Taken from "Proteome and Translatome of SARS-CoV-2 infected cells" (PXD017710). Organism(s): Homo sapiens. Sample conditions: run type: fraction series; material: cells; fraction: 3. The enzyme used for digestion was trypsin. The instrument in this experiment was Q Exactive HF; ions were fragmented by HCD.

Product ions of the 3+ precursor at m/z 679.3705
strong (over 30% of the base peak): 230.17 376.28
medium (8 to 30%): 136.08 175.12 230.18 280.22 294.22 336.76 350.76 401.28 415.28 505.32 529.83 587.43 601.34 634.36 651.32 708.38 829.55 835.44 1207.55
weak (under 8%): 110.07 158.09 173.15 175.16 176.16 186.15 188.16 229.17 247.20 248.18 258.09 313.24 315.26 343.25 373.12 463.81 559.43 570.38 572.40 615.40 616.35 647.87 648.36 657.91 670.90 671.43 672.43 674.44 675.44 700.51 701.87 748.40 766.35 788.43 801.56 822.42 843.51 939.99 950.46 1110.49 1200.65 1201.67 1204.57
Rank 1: (tmt)-K(tmt)LEPC(cam)DSNEEK(tmt), probability 99%
Modifications: a TMT 6/10/11-plex tag on the N-terminus, a TMT 6/10/11-plex tag on K1, carbamidomethylation on C5 and a TMT 6/10/11-plex tag on K11; Chemical formula: C78[13C]12H149N18[15N]3O29S; Calculated mass: 2035.0864 Da; Bond coverage: 10 of 10; Source protein: Axin-1 (AXIN1, O15169); Taxon: Homo sapiens
Annotated peaks: 230.17 whole tag, 376.28 y1, 415.28 b3 2+, 601.34 b6 2+, 505.32 y2, 835.44 y5, 587.43 b1, 294.22 b1 2+, 829.55 b3, 1207.55 y8, 634.36 y3, 350.76 b2 2+, 801.56 a3, 950.46 y6, 700.51 b2, 748.40 y4, 616.35 y3-H2O, 463.81 b4 2+, 373.12 int(PC(cam)D), 701.87 b8 2+, 1201.67 b6, 1110.49 y7, 559.43 a1